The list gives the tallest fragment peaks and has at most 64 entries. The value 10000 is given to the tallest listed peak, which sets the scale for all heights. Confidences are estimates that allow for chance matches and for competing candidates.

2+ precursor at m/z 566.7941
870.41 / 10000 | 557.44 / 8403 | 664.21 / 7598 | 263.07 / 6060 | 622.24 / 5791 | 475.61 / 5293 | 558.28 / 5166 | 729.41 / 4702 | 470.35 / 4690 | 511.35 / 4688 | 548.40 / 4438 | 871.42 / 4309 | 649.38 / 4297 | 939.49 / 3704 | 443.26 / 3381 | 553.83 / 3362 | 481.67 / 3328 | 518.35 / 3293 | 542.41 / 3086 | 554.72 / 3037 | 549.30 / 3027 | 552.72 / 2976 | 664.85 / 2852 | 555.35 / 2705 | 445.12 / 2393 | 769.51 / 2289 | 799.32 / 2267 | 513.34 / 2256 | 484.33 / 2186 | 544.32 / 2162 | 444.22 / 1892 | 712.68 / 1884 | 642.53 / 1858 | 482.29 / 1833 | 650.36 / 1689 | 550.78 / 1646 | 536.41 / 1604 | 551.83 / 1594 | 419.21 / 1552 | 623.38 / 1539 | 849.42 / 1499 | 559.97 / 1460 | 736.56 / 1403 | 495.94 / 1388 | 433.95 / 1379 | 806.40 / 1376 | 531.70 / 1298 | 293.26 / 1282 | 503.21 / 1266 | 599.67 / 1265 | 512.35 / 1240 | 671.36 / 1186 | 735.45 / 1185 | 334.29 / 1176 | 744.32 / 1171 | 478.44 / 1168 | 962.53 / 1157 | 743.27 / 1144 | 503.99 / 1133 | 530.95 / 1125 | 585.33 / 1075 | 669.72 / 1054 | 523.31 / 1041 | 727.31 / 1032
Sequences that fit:
- QVVALC[+57.0215]QAPF (very strong)
Molecular formula: C51H81N13O14S | Mass error: -0.9 ppm | Backbone bonds with an ion: 6 of 9 | Protein match: Aminotransferase class I/classII large domain-containing protein (KP509_25G051100, A0A8T2RS63) | Protein's organism: Ceratopteris richardii | Termini: one end was not made by the enzyme
Ions assigned:
- 263.07: y2
- 334.29: y3
- 622.24: y5
- 735.45: y6
- 806.40: y7
- 511.35: b5
- 671.36: b6
- 799.32: b7
- 870.41: b8
- 557.44: prec-18^2
- 512.35: b5 M+1
- 623.38: y5 M+1
- 871.42: b8 M+1

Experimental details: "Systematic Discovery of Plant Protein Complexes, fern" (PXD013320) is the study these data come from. The sample is from Ceratopteris richardii. Enzyme: trypsin. The instrument in this experiment was Orbitrap Fusion. Fragment m/z values are accurate only to about 0.5.